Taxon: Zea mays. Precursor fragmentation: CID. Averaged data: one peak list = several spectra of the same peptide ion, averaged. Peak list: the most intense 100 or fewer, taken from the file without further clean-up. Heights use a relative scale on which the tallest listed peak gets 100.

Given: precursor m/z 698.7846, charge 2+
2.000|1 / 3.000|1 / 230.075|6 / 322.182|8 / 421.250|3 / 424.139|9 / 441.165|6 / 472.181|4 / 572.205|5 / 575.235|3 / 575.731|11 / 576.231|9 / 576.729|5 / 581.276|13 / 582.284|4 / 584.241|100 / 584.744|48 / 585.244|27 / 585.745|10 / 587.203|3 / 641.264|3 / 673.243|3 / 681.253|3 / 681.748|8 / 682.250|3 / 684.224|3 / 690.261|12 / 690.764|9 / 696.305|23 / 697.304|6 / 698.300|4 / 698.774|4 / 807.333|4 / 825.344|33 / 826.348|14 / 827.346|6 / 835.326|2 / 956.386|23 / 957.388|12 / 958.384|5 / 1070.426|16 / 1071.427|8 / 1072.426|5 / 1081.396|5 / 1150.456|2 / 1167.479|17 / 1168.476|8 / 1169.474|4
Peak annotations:
230.075 → b2
322.182 → y2
421.250 → y3
424.139 → b4-17
441.165 → b4
472.181 → int PNME
572.205 → b5
575.235 → y9-18^2
575.731 → y9-17^2
576.231 → y9-17^2 iso1
576.729 → y9-17^2 iso2
581.276 → y4
582.284 → y4 iso1
584.241 → y9^2
584.744 → y9^2 iso1
585.244 → y9^2 iso2
585.745 → y9^2 iso3
587.203 → int PNMED
641.264 → y10^2
684.224 → b6-17
690.261 → p-17^2
690.764 → p-17^2 iso1
696.305 → y5
697.304 → y5 iso1
698.300 → y5 iso2
698.774 → p^2
807.333 → y6-18
825.344 → y6
826.348 → y6 iso1
827.346 → y6 iso2
956.386 → y7
957.388 → y7 iso1
958.384 → y7 iso2
1070.426 → y8
1071.427 → y8 iso1
1072.426 → y8 iso2
1150.456 → y9-17
1167.479 → y9
1168.476 → y9 iso1
1169.474 → y9 iso2
Candidate peptides:
1. DNPNMEDC[+57.0215]VFR: 99%
Modifications: carbamidomethylation on C8
Molecular formula: C56H85N17O21S2
Calculated monoisotopic mass: 1395.5547 Da
Explained intensity: 95%
Backbone bonds with an ion: 9 of 10
Order taken from the database: F10-R11